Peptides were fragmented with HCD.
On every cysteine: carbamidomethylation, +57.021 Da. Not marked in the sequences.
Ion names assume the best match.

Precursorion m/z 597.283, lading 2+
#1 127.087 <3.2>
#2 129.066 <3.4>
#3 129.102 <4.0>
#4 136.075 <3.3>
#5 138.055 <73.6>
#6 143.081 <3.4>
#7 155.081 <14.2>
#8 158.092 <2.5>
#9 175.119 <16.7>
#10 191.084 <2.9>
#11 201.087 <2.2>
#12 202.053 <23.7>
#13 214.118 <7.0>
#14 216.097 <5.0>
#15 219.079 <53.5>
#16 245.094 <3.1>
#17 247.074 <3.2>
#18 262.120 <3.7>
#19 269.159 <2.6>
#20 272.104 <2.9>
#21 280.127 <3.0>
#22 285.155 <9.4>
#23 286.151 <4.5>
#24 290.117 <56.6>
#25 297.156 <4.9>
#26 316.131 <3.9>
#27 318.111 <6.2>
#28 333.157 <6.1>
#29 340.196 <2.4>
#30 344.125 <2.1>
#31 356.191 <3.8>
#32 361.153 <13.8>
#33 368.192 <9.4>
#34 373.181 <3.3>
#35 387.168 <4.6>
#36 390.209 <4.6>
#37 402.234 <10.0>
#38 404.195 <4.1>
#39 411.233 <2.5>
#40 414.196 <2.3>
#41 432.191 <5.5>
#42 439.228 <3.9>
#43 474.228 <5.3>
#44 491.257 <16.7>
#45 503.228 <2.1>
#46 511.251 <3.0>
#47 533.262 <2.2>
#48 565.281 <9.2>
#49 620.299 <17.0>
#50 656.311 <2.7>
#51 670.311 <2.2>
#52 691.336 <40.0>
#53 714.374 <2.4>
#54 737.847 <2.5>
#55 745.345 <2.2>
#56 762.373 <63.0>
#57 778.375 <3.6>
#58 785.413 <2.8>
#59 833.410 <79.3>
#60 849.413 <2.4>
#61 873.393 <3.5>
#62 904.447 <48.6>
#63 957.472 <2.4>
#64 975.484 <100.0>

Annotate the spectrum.
175.119 -> y1+ | 390.209 -> y3+ | 491.257 -> y4+ | 620.299 -> y5+ | 691.336 -> y6+ | 762.373 -> y7+ | 833.410 -> y8+ | 904.447 -> y9+ | 975.484 -> y10+ | 219.079 -> b2+ | 290.117 -> b3+ | 361.153 -> b4+ | 432.191 -> b5+ | 503.228 -> b6+ | 158.092 -> y1-NH3+ | 286.151 -> y2-NH3+ | 373.181 -> y3-NH3+ | 474.228 -> y4-NH3+ | 745.345 -> y7-NH3+ | 957.472 -> y10-H2O+ | 155.081 -> b2-CH4SO+ | 272.104 -> b3-H2O+ | 297.156 -> b4-CH4SO+ | 368.192 -> b5-CH4SO+ | 439.228 -> b6-CH4SO+ | 191.084 -> a2+ | 262.120 -> a3+ | 333.157 -> a4+ | 404.195 -> a5+ | 565.281 -> p-CH4SO++ | 143.081 -> internal AA | 201.087 -> internal AE | 214.118 -> internal AAA | 216.097 -> internal SQ | 285.155 -> internal AAAA

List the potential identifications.
AM(+15.99)AAAAAETSQR
Match probability: 99%